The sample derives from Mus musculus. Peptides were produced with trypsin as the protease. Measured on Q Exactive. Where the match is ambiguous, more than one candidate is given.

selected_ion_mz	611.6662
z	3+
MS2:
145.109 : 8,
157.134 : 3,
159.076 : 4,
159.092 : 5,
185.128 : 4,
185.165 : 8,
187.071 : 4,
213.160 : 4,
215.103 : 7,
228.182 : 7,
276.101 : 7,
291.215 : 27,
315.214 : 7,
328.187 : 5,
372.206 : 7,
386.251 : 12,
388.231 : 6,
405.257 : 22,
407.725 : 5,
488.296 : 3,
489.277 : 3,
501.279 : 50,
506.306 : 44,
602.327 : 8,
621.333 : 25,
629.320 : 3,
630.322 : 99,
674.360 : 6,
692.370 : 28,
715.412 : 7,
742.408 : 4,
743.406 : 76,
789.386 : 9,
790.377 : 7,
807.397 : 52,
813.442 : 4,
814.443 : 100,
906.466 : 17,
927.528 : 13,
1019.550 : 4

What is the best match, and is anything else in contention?
[iTRAQ4plex]-GLADELALVDADTNK[iTRAQ4plex]
Match probability: 99%

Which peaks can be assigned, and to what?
{"y1": 291.215, "y2": 405.257, "y3": 506.306, "y4": 621.333, "y5": 692.370, "y6": 807.397, "y7": 906.466, "y8": 1019.550, "b2": 315.214, "b3": 386.251, "b4": 501.279, "b5": 630.322, "b6": 743.406, "b7": 814.443, "b8": 927.528, "y2-17": 388.231, "y3-18": 488.296, "y3-17": 489.277, "y5-18": 674.360, "y6-18": 789.386, "y6-17": 790.377, "a5": 602.327, "a6": 715.412, "LA-28 internal": 157.134, "AD-28 internal": 159.076, "LA internal": 185.128, "LV-28 internal": 185.165, "AD internal": 187.071, "LV internal": 213.160, "VD internal": 215.103, "LVD internal": 328.187, "cleaved tag": 145.109}

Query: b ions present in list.
b2, b3, b4, b5, b6, b7 and b8.

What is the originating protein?
L-lactate dehydrogenase C chain (Ldhc, P00342), residues 43 to 57 (shared; other genes: 1).